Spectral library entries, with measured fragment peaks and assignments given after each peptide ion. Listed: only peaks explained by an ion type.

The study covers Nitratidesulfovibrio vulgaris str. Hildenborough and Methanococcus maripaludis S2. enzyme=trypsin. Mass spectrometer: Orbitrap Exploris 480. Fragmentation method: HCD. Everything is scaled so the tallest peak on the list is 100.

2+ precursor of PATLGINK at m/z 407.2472
[101.107,2.24] K immonium;[129.102,59.37] y1-H2O;[130.086,25.18] y1-NH3;[141.102,19.70] a2;[147.113,100.00] y1;[169.098,14.65] b2;[244.130,3.46] y2-NH3;[252.134,2.77] b3-H2O;
[261.159,30.21] y2;[270.147,5.83] b3;[272.161,3.42] internal-TLG;[343.198,2.06] internal-ATLG;[374.241,2.06] y3;[383.229,1.55] b4;[398.240,8.44] prec-H2O²⁺;[422.240,5.16] b5-H2O;
[431.262,11.02] y4;[440.255,3.58] b5;[535.326,1.65] b6-H2O;[544.347,9.03] y5;[645.395,24.34] y6;[698.423,3.80] y7-H2O;[716.432,24.86] y7
Certainty: 0.99